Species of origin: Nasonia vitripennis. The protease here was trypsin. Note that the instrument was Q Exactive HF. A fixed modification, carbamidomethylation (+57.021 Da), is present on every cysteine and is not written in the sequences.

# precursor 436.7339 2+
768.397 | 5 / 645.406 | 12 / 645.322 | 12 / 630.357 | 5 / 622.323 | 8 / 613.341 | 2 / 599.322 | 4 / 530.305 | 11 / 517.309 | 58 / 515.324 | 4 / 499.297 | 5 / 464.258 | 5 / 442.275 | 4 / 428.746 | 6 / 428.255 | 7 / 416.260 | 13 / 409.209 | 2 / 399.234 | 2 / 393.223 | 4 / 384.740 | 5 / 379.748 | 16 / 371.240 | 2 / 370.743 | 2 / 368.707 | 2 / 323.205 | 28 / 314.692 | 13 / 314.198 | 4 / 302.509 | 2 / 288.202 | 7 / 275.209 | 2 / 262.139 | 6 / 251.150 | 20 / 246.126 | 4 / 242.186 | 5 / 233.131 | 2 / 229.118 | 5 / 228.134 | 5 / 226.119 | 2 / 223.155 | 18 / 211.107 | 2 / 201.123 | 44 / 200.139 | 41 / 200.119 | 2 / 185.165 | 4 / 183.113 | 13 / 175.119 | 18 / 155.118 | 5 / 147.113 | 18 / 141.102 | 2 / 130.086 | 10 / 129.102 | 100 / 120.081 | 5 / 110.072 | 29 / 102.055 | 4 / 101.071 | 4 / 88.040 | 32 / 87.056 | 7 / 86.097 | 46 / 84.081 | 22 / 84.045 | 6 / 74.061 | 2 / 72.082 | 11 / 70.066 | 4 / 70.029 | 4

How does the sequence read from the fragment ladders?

Precursor record: m/z 436.7339 | charge 2+ | neutral mass 871.453 Da.

y series, read from the C-terminus, starting from water plus a proton (19.018):
y1 147.113: +128.095 = K
y2 262.139: +115.026 = D
y3 409.209: +147.070 = F
y 622.323: +213.114 = a mass that would fit G + R, or N + V
MH+ exceeds the last y ion by 250.14, corresponding to a mass that would fit H + L/I

Take a proton (1.007) as the start and read the b series from the N-terminus:
b2 251.150: +250.143 = a mass that would fit H + L/I
b4 393.223: +142.073 = possibly A + A
b5 464.258: +71.035 = A
End of the b ladder to MH+ - H2O: 390.19 = a stretch that the mass alone does not identify

From these steps alone: (250.143 Da)(142.073 Da)AFDK.

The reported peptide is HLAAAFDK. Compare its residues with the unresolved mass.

250.143 Da is HL, whose residues add up to 250.143.
142.073 Da is AA, whose residues add up to 142.074.
The peptide's calculated mass is 871.455 Da.

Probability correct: 0.99
Peak identities: y1 +K (147.113) | y2 +D (262.139) | y3 +F (409.209) | y6 +AAA (622.323) | b2 +HL (251.150) | b4 +AA (393.223) | b5 +A (464.258) | y1-18 (129.102) | y1-17 (130.086) | a2 (223.155) | K-17 immonium (84.081) | L/I immonium (86.097) | D immonium (88.040) | H immonium (110.072) | F immonium (120.081)